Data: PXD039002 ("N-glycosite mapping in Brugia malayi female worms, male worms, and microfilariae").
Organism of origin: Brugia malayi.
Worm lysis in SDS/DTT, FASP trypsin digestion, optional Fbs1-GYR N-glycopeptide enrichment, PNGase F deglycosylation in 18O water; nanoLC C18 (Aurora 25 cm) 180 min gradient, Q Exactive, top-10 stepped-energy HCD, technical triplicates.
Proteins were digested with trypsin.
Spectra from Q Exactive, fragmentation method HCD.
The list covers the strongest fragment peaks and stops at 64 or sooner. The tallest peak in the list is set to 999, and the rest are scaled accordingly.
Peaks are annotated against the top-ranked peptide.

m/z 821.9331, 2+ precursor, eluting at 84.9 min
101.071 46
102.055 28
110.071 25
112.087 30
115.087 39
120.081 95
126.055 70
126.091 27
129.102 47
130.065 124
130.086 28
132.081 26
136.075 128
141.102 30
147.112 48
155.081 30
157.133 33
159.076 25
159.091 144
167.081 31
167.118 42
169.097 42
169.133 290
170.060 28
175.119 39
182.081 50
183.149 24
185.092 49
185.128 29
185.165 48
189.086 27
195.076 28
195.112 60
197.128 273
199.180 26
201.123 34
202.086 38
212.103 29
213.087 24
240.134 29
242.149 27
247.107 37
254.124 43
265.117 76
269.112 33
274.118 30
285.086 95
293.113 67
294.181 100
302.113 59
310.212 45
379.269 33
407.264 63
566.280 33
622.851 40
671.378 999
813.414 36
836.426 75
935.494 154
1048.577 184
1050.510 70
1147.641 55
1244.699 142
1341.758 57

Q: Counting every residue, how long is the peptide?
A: Peptide length = 14 residues.

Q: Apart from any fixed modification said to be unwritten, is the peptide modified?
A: Nope.

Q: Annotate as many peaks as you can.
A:
ion	m/z
y1	182.081
y2	269.112
y5	566.280
y7	836.426
y8	935.494
y9	1048.577
y10	1147.641
y11	1244.699
y11^2	622.851
y12	1341.758
y12^2	671.378
b2	302.113
a2	274.118
precursor-NH3^2	813.414
internal PP-CO	167.118
internal PV-CO	169.133
internal DP-CO	185.092
internal TS	189.086
internal PP	195.112
internal PV	197.128
internal VT	201.123
internal DP	213.087
internal PPV	294.181
internal PVI	310.212
internal PPVI	407.264
Imm-R-NH3	112.087
Imm-Y	136.075
Imm-W	159.091

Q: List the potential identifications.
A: {"WDPPVIVNRPVTSY": "firm"}

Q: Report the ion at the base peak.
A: The ion at m/z 671.378 is y12^2, corresponding to the last 12 residues (PPVIVNRPVTSY), charge 2+.

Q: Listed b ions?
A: b2.

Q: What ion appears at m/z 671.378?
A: m/z 671.378 corresponds to y12^2, i.e. the last 12 residues (PPVIVNRPVTSY), charge 2+.